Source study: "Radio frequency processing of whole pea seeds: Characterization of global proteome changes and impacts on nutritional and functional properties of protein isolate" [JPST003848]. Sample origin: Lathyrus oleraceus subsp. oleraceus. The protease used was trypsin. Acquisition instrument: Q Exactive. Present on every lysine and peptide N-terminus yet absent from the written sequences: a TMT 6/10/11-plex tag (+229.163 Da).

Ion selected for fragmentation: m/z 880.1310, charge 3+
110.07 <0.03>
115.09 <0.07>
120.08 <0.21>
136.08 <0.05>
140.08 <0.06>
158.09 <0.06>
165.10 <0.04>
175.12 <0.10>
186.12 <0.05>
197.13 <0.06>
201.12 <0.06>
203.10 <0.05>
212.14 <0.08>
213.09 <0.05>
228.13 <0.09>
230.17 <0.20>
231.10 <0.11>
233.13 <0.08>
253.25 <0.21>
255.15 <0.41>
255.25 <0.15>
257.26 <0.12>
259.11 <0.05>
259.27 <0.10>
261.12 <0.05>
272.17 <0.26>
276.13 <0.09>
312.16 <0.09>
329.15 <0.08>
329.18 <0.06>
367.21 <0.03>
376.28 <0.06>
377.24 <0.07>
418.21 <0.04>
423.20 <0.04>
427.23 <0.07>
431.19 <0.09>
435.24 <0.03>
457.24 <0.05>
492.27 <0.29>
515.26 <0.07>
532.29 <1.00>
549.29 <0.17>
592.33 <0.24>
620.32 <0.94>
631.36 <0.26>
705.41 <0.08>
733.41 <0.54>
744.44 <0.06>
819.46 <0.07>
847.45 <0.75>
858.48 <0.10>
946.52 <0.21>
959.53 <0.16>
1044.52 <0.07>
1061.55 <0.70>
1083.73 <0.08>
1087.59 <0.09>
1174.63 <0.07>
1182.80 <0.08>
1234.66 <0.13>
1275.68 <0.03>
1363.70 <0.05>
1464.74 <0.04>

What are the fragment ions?
120.08 is imm(F), 136.08 is imm(Y), 158.09 is y1-NH3, 175.12 is y1, 197.13 is int VP, 203.10 is int TE-CO, 213.09 is int TE-H2O, 228.13 is int IN, 230.17 is intact tag, 231.10 is int TE, 233.13 is int PY-CO, 255.15 is y2-NH3, 261.12 is int PY, 272.17 is y2, 276.13 is int FQ, 329.15 is int NVD, 329.18 is int TNL, 377.24 is b1, 418.21 is y3-NH3, 435.24 is y3, 457.24 is int QTNL, 492.27 is b2, 515.26 is y4-NH3, 532.29 is y4, 549.29 is b3, 592.33 is a4, 620.32 is b4, 631.36 is y5, 705.41 is a5, 733.41 is b5, 744.44 is y6, 819.46 is a6, 847.45 is b6, 858.48 is y7, 946.52 is b7, 959.53 is y8, 1044.52 is b8-NH3, 1061.55 is b8, 1087.59 is y9, 1174.63 is b9, 1234.66 is y10, 1275.68 is b10, 1363.70 is y11, 1464.74 is y12

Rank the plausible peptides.
FDGAINVDITEFQTNLVPYPR
ID confidence: near certain
Could also be: none

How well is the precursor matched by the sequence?
Theory gives m/z 880.1287; the error is then +2.7 ppm.